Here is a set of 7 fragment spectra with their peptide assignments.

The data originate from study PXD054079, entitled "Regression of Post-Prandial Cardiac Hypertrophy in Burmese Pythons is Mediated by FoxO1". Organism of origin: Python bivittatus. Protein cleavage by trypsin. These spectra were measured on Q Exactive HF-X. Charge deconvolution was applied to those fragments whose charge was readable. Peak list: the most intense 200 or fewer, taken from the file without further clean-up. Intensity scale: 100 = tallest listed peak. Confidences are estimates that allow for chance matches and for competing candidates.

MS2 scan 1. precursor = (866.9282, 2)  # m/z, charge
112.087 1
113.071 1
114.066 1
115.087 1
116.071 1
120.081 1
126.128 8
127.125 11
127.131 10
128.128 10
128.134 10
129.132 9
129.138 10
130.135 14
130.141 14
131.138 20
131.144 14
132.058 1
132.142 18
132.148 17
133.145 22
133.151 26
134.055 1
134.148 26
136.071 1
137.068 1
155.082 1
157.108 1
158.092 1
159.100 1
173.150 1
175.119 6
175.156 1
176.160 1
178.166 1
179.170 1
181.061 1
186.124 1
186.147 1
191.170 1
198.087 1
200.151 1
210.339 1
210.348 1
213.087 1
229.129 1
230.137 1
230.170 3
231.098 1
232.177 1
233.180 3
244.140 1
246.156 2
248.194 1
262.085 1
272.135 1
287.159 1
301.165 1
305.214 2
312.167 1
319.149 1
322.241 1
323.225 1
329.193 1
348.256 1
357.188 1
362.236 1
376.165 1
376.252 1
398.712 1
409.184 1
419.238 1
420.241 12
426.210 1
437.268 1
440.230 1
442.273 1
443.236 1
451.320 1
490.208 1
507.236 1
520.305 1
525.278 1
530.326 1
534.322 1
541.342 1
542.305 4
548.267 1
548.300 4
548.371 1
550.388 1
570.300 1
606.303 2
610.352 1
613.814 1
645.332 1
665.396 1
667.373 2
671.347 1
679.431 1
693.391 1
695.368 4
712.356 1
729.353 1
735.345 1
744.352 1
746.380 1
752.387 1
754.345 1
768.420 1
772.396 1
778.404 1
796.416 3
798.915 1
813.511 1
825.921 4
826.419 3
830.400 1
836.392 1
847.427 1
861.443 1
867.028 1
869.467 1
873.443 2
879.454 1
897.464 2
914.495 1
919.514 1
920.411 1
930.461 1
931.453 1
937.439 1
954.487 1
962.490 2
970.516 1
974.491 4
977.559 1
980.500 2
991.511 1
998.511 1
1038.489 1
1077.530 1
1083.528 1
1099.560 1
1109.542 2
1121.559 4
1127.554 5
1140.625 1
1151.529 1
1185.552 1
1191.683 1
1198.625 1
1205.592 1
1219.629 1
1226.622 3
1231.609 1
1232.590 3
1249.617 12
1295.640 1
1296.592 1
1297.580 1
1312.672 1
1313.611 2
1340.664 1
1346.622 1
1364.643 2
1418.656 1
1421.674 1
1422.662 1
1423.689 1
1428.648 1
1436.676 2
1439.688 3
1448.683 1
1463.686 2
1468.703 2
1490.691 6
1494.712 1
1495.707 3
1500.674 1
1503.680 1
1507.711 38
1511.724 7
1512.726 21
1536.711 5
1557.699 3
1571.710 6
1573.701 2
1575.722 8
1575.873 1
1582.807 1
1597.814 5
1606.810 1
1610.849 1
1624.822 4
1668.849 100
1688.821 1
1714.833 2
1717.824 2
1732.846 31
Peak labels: 175.119 is y1, 246.156 is y2, 507.236 is y4, 606.303 is y5, 735.345 is y6, 836.392 is y7, 937.439 is y8, 1038.489 is y9, 1185.552 is y10, 1313.611 is y11, 420.241 is b1, 548.300 is b2, 695.368 is b3, 796.416 is b4, 897.464 is b5, 998.511 is b6, 1127.554 is b7, 1226.622 is b8, 1340.664 is b9, 157.108 is y1-H2O, 158.092 is y1-NH3, 229.129 is y2-NH3, 329.193 is y3-CH4SO, 376.165 is y3-NH3, 443.236 is y4-CH4SO, 490.208 is y4-NH3, 542.305 is y5-CH4SO, 671.347 is y6-CH4SO, 772.396 is y7-CH4SO, 873.443 is y8-CH4SO, 920.411 is y8-NH3, 974.491 is y9-CH4SO, 1121.559 is y10-CH4SO, 1249.617 is y11-CH4SO, 1296.592 is y11-NH3, 778.404 is b4-H2O, 879.454 is b5-H2O, 980.500 is b6-H2O, 1109.542 is b7-H2O, 520.305 is a2, 667.373 is a3, 768.420 is a4, 869.467 is a5, 970.516 is a6, 1099.560 is a7, 1198.625 is a8, 1312.672 is a9, 1732.846 is prec, 112.087 is immonium R-NH3, 120.081 is immonium F, 305.214 is cleaved tag, 126.128 is tag reporter, 127.125 is tag reporter, 127.131 is tag reporter, 128.128 is tag reporter, 128.134 is tag reporter, 129.132 is tag reporter, 129.138 is tag reporter, 130.135 is tag reporter, 130.141 is tag reporter, 131.138 is tag reporter, 131.144 is tag reporter, 132.142 is tag reporter, 132.148 is tag reporter, 133.145 is tag reporter, 133.151 is tag reporter, 134.148 is tag reporter
Peptide call: [TMTpro]-DQFTTTEVNM[Oxidation]AR [0.99]

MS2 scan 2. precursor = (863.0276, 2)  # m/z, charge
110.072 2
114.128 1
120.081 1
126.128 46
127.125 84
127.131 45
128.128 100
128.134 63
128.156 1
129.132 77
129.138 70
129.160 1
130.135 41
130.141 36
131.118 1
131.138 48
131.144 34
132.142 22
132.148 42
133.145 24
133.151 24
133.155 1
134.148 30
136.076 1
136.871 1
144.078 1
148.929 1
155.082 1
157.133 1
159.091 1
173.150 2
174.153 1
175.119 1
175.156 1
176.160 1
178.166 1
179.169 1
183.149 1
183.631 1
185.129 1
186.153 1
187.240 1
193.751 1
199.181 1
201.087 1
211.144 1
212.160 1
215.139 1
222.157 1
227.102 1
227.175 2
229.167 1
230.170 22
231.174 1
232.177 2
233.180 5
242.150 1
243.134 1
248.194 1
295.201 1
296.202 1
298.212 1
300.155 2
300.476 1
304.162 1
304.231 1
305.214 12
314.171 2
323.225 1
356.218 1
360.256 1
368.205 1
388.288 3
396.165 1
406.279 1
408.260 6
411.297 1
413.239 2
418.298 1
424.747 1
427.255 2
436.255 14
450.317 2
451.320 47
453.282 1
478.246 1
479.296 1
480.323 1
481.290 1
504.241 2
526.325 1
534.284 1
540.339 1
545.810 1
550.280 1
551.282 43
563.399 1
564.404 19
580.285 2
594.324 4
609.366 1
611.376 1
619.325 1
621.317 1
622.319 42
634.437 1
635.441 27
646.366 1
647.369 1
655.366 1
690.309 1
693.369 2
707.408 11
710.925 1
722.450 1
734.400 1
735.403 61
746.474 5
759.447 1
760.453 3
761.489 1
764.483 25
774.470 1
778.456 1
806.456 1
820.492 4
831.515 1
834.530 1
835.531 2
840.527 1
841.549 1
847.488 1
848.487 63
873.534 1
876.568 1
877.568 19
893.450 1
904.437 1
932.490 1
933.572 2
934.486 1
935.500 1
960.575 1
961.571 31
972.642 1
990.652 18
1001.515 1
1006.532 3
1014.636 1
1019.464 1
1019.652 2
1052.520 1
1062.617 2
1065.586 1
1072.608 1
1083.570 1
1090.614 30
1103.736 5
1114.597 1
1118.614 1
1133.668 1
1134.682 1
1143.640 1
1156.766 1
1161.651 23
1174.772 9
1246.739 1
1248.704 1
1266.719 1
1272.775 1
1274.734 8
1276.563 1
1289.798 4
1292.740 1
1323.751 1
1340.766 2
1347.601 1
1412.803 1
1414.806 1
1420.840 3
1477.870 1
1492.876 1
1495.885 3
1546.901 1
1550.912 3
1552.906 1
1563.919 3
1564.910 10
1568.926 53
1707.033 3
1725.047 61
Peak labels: 451.320 is y1, 564.404 is y2, 635.441 is y3, 764.483 is y4, 877.568 is y5, 990.652 is y6, 1103.736 is y7, 1174.772 is y8, 1289.798 is y9, 436.255 is b1, 551.282 is b2, 622.319 is b3, 735.403 is b4, 848.487 is b5, 961.571 is b6, 1090.614 is b7, 1161.651 is b8, 1274.734 is b9, 746.474 is y4-H2O, 972.642 is y6-H2O, 1156.766 is y8-H2O, 1272.775 is y9-NH3, 1072.608 is b7-H2O, 1143.640 is b8-H2O, 408.260 is a1, 594.324 is a3, 707.408 is a4, 820.492 is a5, 933.572 is a6, 1062.617 is a7, 1246.739 is a9, 1725.047 is prec, 157.133 is int AI-CO, 185.129 is int AI, 199.181 is int IL-CO, 201.087 is int EA, 215.139 is int IE-CO, 227.175 is int IL, 243.134 is int IE, 298.212 is int AIL, 300.155 is int DAI, 314.171 is int IEA, 356.218 is int LIE, 411.297 is int AILI, 413.239 is int DAIL, 427.255 is int LIEA, 305.214 is cleaved tag, 126.128 is tag reporter, 127.125 is tag reporter, 127.131 is tag reporter, 128.128 is tag reporter, 128.134 is tag reporter, 129.132 is tag reporter, 129.138 is tag reporter, 130.135 is tag reporter, 130.141 is tag reporter, 131.138 is tag reporter, 131.144 is tag reporter, 132.142 is tag reporter, 132.148 is tag reporter, 133.145 is tag reporter, 133.151 is tag reporter, 133.155 is tag reporter, 134.148 is tag reporter
Peptide call: [TMTpro]-MDAILIEAIK[TMTpro] [0.99]

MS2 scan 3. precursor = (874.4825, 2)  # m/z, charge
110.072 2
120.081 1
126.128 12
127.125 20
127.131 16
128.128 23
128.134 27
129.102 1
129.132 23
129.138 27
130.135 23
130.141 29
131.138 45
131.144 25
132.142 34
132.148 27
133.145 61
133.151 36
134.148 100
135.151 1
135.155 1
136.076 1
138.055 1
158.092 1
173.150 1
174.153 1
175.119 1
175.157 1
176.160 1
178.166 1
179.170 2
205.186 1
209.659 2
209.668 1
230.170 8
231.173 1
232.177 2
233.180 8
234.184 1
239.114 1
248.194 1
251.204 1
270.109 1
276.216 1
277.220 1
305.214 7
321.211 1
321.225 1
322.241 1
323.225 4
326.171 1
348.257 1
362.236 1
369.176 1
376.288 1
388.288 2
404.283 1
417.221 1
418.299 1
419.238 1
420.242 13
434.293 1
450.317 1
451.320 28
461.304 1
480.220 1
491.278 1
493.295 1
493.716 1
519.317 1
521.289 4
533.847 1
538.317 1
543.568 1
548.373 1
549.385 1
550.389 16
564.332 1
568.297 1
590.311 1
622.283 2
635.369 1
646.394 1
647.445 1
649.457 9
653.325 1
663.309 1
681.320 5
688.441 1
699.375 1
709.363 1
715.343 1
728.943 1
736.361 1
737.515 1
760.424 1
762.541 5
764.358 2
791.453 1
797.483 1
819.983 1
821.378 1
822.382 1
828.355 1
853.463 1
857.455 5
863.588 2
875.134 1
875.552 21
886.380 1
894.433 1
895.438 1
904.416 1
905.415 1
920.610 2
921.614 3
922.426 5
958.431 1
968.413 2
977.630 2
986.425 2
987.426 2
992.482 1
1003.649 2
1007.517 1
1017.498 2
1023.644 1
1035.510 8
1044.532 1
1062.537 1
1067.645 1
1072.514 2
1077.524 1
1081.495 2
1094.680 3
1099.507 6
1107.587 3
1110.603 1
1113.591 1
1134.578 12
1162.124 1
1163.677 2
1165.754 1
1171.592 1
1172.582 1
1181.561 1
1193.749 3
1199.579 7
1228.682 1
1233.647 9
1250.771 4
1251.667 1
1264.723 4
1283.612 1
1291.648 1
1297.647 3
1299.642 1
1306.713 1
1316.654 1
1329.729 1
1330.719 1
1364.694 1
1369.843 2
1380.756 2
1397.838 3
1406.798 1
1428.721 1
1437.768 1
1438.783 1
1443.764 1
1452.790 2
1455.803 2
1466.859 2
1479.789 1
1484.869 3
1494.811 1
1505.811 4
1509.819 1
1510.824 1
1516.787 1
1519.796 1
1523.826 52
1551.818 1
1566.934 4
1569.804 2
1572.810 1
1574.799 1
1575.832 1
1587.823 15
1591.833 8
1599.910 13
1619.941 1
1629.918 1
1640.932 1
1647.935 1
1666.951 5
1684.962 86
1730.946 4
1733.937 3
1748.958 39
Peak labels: 451.320 is y1, 550.389 is y2, 649.457 is y3, 762.541 is y4, 863.588 is y5, 920.610 is y6, 1067.645 is y7, 420.242 is b1, 521.289 is b2, 681.320 is b3, 828.355 is b4, 986.425 is b6, 1099.507 is b7, 1297.647 is b9, 434.293 is y1-NH3, 1003.649 is y7-CH4SO, 1163.677 is y8-CH4SO, 1264.723 is y9-CH4SO, 663.309 is b3-H2O, 764.358 is b4-CH4SO, 821.378 is b5-CH4SO, 922.426 is b6-CH4SO, 968.413 is b6-H2O, 1035.510 is b7-CH4SO, 1081.495 is b7-H2O, 1134.578 is b8-CH4SO, 1233.647 is b9-CH4SO, 493.295 is a2, 653.325 is a3, 958.431 is a6, 305.214 is cleaved tag, 126.128 is tag reporter, 127.125 is tag reporter, 127.131 is tag reporter, 128.128 is tag reporter, 128.134 is tag reporter, 129.132 is tag reporter, 129.138 is tag reporter, 130.135 is tag reporter, 130.141 is tag reporter, 131.138 is tag reporter, 131.144 is tag reporter, 132.142 is tag reporter, 132.148 is tag reporter, 133.145 is tag reporter, 133.151 is tag reporter, 134.148 is tag reporter, 135.151 is tag reporter, 135.155 is tag reporter
Peptide call: [TMTpro]-DTC[Carbamidomethyl]M[Oxidation]GTLVVK[TMTpro] [0.99]

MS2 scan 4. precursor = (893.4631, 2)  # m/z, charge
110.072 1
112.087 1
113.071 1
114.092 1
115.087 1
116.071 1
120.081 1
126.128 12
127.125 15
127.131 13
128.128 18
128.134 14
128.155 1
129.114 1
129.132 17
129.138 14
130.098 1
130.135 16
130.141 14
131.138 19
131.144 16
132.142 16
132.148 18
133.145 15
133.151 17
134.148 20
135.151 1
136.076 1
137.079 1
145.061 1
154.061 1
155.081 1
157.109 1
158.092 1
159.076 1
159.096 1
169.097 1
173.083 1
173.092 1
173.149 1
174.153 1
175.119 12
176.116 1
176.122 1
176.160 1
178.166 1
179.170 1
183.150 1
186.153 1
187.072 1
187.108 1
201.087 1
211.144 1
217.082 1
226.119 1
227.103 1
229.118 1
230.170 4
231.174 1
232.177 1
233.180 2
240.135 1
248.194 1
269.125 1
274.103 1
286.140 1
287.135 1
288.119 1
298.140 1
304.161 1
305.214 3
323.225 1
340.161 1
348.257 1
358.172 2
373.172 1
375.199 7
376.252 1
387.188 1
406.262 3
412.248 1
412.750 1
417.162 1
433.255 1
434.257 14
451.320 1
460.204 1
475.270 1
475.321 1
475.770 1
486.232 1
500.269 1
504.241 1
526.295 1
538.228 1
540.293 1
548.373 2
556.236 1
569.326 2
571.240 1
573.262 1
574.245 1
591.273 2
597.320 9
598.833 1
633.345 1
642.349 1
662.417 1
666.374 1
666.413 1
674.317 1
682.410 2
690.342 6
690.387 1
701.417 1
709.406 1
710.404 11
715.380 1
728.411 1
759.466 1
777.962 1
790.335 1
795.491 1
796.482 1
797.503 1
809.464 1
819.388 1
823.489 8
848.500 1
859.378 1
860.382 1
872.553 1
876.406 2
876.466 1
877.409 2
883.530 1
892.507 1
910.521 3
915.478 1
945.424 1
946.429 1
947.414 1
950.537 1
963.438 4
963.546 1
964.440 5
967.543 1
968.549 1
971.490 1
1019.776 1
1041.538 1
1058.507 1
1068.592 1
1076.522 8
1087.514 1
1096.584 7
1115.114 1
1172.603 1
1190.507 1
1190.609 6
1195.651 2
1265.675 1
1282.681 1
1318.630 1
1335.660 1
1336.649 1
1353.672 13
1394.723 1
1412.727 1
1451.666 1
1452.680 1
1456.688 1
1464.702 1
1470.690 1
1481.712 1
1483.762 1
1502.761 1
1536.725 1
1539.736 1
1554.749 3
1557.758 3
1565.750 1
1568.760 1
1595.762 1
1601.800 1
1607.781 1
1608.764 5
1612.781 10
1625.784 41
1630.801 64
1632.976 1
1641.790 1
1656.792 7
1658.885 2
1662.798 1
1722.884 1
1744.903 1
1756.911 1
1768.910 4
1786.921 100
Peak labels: 175.119 is y1, 304.161 is y2, 375.199 is y3, 504.241 is y4, 591.273 is y5, 690.342 is y6, 819.388 is y7, 876.406 is y8, 963.438 is y9, 1076.522 is y10, 434.257 is b1, 597.320 is b2, 710.404 is b3, 823.489 is b4, 910.521 is b5, 967.543 is b6, 1096.584 is b7, 1195.651 is b8, 1282.681 is b9, 157.109 is y1-H2O, 158.092 is y1-NH3, 287.135 is y2-NH3, 358.172 is y3-NH3, 486.232 is y4-H2O, 573.262 is y5-H2O, 574.245 is y5-NH3, 859.378 is y8-NH3, 945.424 is y9-H2O, 1058.507 is y10-H2O, 406.262 is a1, 569.326 is a2, 682.410 is a3, 795.491 is a4, 1068.592 is a7, 274.103 is int SGE, 286.140 is int GEV, 288.119 is int SEA, 373.172 is int SGEV, 387.188 is int LSGE, 417.162 is int SEAE, 112.087 is immonium R-NH3, 129.114 is immonium R, 136.076 is immonium Y, 305.214 is cleaved tag, 126.128 is tag reporter, 127.125 is tag reporter, 127.131 is tag reporter, 128.128 is tag reporter, 128.134 is tag reporter, 129.132 is tag reporter, 129.138 is tag reporter, 130.135 is tag reporter, 130.141 is tag reporter, 131.138 is tag reporter, 131.144 is tag reporter, 132.142 is tag reporter, 132.148 is tag reporter, 133.145 is tag reporter, 133.151 is tag reporter, 134.148 is tag reporter, 135.151 is tag reporter, 137.079 is immonium Y 13C, 159.096 is y1-NH3 13C, 176.122 is y1 13C
Peptide call: [TMTpro]-EYLLSGEVSEAER [0.99]

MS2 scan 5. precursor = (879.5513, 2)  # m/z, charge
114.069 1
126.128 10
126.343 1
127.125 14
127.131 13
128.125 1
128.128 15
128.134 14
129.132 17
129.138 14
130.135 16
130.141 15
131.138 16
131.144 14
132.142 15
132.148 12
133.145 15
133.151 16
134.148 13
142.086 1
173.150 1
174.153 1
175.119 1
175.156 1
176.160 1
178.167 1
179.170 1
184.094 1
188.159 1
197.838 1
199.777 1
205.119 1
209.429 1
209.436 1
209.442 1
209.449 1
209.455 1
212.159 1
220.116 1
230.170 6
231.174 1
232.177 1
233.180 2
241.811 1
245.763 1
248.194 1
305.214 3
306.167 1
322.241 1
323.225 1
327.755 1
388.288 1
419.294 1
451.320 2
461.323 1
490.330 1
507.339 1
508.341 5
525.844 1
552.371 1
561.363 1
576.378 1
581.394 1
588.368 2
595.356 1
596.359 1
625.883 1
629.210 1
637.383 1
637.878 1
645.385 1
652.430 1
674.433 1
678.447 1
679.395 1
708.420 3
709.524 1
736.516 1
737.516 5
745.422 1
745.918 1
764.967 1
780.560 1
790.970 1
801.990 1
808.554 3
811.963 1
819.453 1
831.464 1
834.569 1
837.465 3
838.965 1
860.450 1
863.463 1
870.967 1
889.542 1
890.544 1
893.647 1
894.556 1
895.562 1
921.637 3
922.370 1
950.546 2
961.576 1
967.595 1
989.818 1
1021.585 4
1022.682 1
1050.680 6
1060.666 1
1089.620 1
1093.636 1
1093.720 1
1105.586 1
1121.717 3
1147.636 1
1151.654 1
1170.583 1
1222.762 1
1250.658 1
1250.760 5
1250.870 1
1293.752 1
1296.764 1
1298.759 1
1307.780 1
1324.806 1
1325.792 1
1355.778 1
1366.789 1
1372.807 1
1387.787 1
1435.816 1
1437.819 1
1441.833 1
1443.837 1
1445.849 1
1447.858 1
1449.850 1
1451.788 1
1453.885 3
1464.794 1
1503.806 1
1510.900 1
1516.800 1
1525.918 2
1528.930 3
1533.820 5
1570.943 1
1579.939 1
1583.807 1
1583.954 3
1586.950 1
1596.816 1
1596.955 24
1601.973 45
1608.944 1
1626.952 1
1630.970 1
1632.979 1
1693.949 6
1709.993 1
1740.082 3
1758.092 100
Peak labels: 451.320 is y1, 508.341 is y2, 637.383 is y3, 708.420 is y4, 837.465 is y5, 950.546 is y6, 1021.585 is y7, 737.516 is b1, 808.554 is b2, 921.637 is b3, 1050.680 is b4, 525.844 is b4^2+, 1121.717 is b5, 561.363 is b5^2+, 1250.760 is b6, 625.883 is b6^2+, 1307.780 is b7, 490.330 is y2-H2O, 819.453 is y5-H2O, 645.385 is b7-H2O^2+, 709.524 is a1, 780.560 is a2, 893.647 is a3, 1022.682 is a4, 1093.720 is a5, 1222.762 is a6, 1758.092 is prec, 305.214 is cleaved tag, 126.128 is tag reporter, 127.125 is tag reporter, 127.131 is tag reporter, 128.125 is tag reporter, 128.128 is tag reporter, 128.134 is tag reporter, 129.132 is tag reporter, 129.138 is tag reporter, 130.135 is tag reporter, 130.141 is tag reporter, 131.138 is tag reporter, 131.144 is tag reporter, 132.142 is tag reporter, 132.148 is tag reporter, 133.145 is tag reporter, 133.151 is tag reporter, 134.148 is tag reporter
Peptide call: [TMTpro]-K[TMTpro]ALEAEGK[TMTpro] [0.99]

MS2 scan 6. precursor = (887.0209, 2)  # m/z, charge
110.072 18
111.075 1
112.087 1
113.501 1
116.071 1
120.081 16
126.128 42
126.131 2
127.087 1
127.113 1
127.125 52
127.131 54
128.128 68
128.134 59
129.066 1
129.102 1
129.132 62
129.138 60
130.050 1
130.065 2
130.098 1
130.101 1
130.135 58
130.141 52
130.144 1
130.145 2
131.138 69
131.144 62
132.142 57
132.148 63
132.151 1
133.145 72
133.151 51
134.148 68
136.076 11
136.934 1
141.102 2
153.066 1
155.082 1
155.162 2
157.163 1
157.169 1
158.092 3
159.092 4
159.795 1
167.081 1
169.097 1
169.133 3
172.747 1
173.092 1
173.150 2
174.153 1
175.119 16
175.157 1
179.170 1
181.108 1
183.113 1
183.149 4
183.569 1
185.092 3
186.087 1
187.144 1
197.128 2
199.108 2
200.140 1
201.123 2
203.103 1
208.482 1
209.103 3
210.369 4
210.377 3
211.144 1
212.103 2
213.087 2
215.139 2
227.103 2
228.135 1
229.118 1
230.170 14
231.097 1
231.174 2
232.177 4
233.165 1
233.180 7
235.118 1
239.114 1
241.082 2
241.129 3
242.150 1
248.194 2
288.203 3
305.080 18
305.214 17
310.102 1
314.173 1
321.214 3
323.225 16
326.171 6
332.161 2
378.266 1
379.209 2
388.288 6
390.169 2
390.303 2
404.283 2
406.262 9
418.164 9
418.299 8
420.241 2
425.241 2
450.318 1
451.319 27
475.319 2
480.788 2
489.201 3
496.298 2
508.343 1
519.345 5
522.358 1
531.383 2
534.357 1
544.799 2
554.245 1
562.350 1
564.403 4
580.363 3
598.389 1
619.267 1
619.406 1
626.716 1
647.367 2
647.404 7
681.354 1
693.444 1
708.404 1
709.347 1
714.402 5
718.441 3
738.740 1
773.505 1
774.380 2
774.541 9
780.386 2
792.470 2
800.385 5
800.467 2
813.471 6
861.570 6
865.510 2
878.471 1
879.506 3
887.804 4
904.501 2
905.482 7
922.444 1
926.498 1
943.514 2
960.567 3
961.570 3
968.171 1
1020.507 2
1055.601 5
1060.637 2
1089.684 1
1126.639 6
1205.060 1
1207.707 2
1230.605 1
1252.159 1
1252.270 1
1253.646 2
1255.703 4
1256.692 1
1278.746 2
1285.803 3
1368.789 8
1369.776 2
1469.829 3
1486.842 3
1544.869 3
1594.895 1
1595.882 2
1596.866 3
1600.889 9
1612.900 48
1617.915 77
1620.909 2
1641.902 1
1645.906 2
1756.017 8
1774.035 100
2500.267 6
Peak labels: 175.119 is y1, 288.203 is y2, 496.298 is y4, 714.402 is y6, 813.471 is y7, 1055.601 is y9, 1126.639 is y10, 406.262 is b1, 519.345 is b2, 647.404 is b3, 718.441 is b4, 960.567 is b6, 158.092 is y1-NH3, 378.266 is a1, 619.406 is a3, 110.072 is immonium H, 112.087 is immonium R-NH3, 120.081 is immonium F, 305.214 is cleaved tag, 126.128 is tag reporter, 126.131 is tag reporter, 127.125 is tag reporter, 127.131 is tag reporter, 128.128 is tag reporter, 128.134 is tag reporter, 129.132 is tag reporter, 129.138 is tag reporter, 130.135 is tag reporter, 130.141 is tag reporter, 130.144 is tag reporter, 130.145 is tag reporter, 131.138 is tag reporter, 131.144 is tag reporter, 132.142 is tag reporter, 132.148 is tag reporter, 132.151 is tag reporter, 133.145 is tag reporter, 133.151 is tag reporter, 134.148 is tag reporter, 111.075 is immonium H 13C, 961.570 is b6 13C
Peptide call: [TMTpro]-TLQALEVFAHALR [0.99]

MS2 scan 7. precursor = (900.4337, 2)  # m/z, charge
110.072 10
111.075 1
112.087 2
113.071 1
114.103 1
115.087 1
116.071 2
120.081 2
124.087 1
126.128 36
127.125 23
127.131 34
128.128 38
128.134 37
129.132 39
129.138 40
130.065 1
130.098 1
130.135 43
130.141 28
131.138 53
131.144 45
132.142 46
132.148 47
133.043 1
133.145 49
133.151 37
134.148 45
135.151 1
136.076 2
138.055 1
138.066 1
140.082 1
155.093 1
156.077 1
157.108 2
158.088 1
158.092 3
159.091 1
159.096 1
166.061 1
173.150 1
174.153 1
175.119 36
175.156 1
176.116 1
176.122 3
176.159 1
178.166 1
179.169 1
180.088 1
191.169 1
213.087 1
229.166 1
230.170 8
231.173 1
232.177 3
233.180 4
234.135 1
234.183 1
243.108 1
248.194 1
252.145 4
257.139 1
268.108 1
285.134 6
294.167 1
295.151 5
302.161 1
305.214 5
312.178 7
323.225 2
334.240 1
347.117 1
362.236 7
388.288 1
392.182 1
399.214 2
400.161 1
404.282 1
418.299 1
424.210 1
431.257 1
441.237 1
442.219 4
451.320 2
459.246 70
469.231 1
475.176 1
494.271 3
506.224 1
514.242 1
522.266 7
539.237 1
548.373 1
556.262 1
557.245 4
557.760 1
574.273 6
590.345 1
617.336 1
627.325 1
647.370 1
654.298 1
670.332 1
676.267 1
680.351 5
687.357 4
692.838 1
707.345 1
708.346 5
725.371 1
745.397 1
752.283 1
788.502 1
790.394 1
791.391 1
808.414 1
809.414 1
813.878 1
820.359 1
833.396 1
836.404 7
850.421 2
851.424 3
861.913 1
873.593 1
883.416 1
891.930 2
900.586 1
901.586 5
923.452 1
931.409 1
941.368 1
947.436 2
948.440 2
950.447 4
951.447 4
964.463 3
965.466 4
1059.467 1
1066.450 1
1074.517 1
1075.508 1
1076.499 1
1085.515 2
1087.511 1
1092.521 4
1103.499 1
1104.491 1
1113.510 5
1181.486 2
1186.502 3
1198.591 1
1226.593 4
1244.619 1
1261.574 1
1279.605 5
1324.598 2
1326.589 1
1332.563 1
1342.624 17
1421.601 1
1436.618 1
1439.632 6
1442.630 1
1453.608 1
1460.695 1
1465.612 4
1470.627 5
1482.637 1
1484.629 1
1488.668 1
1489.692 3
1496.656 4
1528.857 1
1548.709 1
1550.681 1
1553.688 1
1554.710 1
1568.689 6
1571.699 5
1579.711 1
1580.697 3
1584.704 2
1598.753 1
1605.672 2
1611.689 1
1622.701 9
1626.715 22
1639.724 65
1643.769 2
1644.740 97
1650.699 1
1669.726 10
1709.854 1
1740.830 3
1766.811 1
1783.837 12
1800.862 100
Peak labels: 175.119 is y1, 312.178 is y2, 459.246 is y3, 574.273 is y4, 687.357 is y5, 850.421 is y6, 964.463 is y7, 1092.521 is y8, 362.236 is b1, 522.266 is b2, 708.346 is b3, 836.404 is b4, 950.447 is b5, 1113.510 is b6, 1226.593 is b7, 157.108 is y1-H2O, 158.092 is y1-NH3, 294.167 is y2-H2O, 295.151 is y2-NH3, 441.237 is y3-H2O, 442.219 is y3-NH3, 556.262 is y4-H2O, 557.245 is y4-NH3, 670.332 is y5-NH3, 833.396 is y6-NH3, 947.436 is y7-NH3, 1074.517 is y8-H2O, 1261.574 is y9-NH3, 1421.601 is y10-NH3, 1324.598 is b8-NH3, 334.240 is a1, 494.271 is a2, 680.351 is a3, 808.414 is a4, 1085.515 is a6, 1198.591 is a7, 392.182 is int YLD, 400.161 is int DFH, 475.176 is int C[Carbamidomethyl]WQ, 506.224 is int NYLD, 110.072 is immonium H, 112.087 is immonium R-NH3, 120.081 is immonium F, 133.043 is immonium C(cam), 136.076 is immonium Y, 159.091 is immonium W, 305.214 is cleaved tag, 126.128 is tag reporter, 127.125 is tag reporter, 127.131 is tag reporter, 128.128 is tag reporter, 128.134 is tag reporter, 129.132 is tag reporter, 129.138 is tag reporter, 130.135 is tag reporter, 130.141 is tag reporter, 131.138 is tag reporter, 131.144 is tag reporter, 132.142 is tag reporter, 132.148 is tag reporter, 133.145 is tag reporter, 133.151 is tag reporter, 134.148 is tag reporter, 135.151 is tag reporter, 111.075 is immonium H 13C, 159.096 is y1-NH3 13C, 176.122 is y1 13C, 809.414 is a4 13C, 951.447 is b5 13C
Peptide call: [TMTpro]-GC[Carbamidomethyl]WQNYLDFHR [0.99]